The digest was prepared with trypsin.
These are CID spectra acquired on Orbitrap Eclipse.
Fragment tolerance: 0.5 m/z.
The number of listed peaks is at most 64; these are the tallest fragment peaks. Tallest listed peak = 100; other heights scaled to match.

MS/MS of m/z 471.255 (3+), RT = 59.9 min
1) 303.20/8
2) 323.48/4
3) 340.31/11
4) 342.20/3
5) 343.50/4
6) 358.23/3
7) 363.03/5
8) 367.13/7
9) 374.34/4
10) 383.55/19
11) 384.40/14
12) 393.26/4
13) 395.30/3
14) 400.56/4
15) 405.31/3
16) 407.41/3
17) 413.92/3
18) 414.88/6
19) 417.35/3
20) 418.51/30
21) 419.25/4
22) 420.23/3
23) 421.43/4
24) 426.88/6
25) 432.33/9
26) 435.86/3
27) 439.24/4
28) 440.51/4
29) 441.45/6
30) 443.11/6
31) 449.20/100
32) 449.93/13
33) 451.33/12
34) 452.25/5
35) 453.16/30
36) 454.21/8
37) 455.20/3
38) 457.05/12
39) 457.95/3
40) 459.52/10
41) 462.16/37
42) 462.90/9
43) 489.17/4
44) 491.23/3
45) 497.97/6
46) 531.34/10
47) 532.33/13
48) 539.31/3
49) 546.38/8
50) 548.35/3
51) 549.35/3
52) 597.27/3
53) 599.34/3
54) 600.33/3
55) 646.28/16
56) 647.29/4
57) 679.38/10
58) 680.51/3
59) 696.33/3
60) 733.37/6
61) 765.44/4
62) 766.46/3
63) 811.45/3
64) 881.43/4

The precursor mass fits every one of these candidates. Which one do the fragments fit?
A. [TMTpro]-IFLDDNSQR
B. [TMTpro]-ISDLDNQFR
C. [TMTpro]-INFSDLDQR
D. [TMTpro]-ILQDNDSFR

C: [TMTpro]-INFSDLDQR. Matched b and y ions: 3 for A, 7 for B, 13 for C and 5 for D.

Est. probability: 99%
Fragment annotation: y2 303.20, b3^2+ 340.31, y4 531.34, b2 532.33, y5 646.28, y5 13C 647.29, b3 679.38, b3 13C 680.51, y6 733.37, b5 881.43